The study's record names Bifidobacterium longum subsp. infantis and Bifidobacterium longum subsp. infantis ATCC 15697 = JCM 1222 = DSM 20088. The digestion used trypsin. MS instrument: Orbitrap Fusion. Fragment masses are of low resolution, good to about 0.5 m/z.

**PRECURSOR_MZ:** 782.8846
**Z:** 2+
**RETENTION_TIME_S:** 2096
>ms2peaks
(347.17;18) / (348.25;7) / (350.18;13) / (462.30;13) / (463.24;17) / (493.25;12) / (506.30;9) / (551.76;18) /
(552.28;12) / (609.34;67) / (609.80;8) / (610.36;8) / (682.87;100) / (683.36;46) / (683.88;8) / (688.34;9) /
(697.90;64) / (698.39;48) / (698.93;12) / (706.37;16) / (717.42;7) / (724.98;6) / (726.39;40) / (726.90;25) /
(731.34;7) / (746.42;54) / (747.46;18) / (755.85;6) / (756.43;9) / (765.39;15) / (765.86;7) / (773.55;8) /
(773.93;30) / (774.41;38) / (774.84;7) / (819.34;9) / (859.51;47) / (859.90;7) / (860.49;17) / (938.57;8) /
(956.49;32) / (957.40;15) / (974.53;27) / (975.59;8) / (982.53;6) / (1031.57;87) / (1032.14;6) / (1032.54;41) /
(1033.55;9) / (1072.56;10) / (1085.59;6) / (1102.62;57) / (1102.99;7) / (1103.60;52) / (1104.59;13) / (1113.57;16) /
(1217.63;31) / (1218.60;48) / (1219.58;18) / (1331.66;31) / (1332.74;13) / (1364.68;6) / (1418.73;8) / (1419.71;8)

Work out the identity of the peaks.
347.17 (y3 +LSK) | 462.30 (y4 +D) | 609.34 (y5 +F) | 746.42 (y6 +H) | 859.51 (y7 +L) | 974.53 (y8 +D) | 1031.57 (y9 +G) | 1102.62 (y10 +A) | 551.76 (y10++) | 1217.63 (y11 +D) | 1364.68 (y12 +F) | 682.87 (y12++) | 726.39 (y13++ +S) | 348.25 (b3 +LSF) | 463.24 (b4 +D) | 706.37 (b7 +AGD) | 819.34 (b8 +L) | 956.49 (b9 +H) | 1218.60 (b11 +FD) | 1331.66 (b12 +L) | 1418.73 (b13 +S) | 717.42 (y13-H2O++) | 688.34 (b7-H2O) | 938.57 (b9-H2O) | 506.30 (a5) | 773.93 (prec-H2O++) | 747.46 (y6 M+1) | 957.40 (b9 M+1) | 975.59 (y8 M+1) | 1219.58 (b11 M+1) | 1332.74 (b12 M+1) | 1419.71 (b13 M+1)

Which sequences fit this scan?
- LSFDAGDLHFDLSK 99%

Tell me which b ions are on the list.
b3, b4, b7, b8, b9, b11, b12 and b13.

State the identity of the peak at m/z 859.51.
Ion: y7. m/z: 859.51. Corresponds to the last 7 residues (LHFDLSK), charge 1+.